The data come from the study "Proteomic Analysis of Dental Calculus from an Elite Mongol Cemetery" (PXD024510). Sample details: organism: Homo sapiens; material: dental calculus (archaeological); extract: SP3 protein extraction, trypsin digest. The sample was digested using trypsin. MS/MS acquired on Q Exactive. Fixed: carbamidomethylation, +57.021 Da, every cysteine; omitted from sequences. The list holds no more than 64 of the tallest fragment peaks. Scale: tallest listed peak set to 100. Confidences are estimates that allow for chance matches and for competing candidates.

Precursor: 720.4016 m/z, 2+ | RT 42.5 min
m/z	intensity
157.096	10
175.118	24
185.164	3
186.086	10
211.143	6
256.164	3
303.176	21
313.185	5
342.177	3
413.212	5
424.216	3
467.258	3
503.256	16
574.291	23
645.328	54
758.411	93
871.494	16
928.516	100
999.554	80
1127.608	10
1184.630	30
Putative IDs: {"VGVGQAGIIAAAEQR": "70%", "VGVGQAGILAAAEQR": "25%"}
I/L variants: identical fragment masses.
Observed mass: 1438.789 Da
Ion assignments under the best match: 175.118 -> y1 | 303.176 -> y2 | 503.256 -> y4 | 574.291 -> y5 | 645.328 -> y6 | 758.411 -> y7 | 871.494 -> y8 | 928.516 -> y9 | 999.554 -> y10 | 1127.608 -> y11 | 1184.630 -> y12 | 157.096 -> b2 | 256.164 -> b3 | 313.185 -> b4 | 424.216 -> b5-NH3 | 186.086 -> int(GQ) | 342.177 -> int(GVGQ)